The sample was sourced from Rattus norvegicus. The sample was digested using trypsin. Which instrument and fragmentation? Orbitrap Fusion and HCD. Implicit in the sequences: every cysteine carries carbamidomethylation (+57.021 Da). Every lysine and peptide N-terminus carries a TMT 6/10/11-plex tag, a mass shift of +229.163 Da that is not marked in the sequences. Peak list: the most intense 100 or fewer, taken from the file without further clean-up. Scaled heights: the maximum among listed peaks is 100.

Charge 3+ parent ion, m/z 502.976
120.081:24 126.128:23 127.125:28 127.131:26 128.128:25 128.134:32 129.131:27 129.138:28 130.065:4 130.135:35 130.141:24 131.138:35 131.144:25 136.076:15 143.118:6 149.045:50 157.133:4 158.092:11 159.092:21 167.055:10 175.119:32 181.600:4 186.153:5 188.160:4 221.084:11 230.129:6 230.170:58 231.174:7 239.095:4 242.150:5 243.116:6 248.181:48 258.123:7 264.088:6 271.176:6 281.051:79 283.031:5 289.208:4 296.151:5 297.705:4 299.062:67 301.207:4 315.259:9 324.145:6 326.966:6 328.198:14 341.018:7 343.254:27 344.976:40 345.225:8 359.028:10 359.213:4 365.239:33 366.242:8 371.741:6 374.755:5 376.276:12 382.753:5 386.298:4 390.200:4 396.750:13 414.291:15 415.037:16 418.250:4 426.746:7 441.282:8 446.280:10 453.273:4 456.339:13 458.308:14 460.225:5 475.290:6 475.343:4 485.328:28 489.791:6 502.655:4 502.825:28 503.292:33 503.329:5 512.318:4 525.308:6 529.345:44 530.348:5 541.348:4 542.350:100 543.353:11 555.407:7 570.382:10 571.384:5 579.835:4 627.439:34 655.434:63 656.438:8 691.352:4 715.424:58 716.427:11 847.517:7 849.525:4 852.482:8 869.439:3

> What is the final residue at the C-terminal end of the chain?
Arginine, R.

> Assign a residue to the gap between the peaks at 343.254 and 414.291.
A gap of 71.037 fits alanine (A), residue mass 71.037.

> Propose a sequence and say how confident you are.
LAAGLHWALGLR [confident]

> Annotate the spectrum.
542.350: b4, 655.434: b5, 715.424: y6, 230.170: tag ion, 529.345: y5, 131.138: tag reporter, 130.135: tag reporter, 627.439: a5, 128.134: tag reporter, 175.119: y1, 129.138: tag reporter, 127.125: tag reporter, 485.328: b3, 343.254: b1, 129.131: tag reporter, 127.131: tag reporter, 128.128: tag reporter, 131.144: tag reporter, 130.141: tag reporter, 126.128: tag reporter, 159.092: immonium W, 414.291: b2, 328.198: y3-NH3, 458.308: y4, 396.750: b6 2+, 543.353: b4 13C, 158.092: y1-NH3, 716.427: y6 13C, 315.259: a1, 345.225: y3, 441.282: y4-NH3, 852.482: y7, 656.438: b5 13C, 231.174: tag ion 13C, 426.746: y7 2+, 271.176: y2-NH3, 525.308: b8 2+, 489.791: b7 2+, 530.348: y5 13C, 242.150: internal AGL, 512.318: y5-NH3, 386.298: a2

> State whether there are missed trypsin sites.
There are none.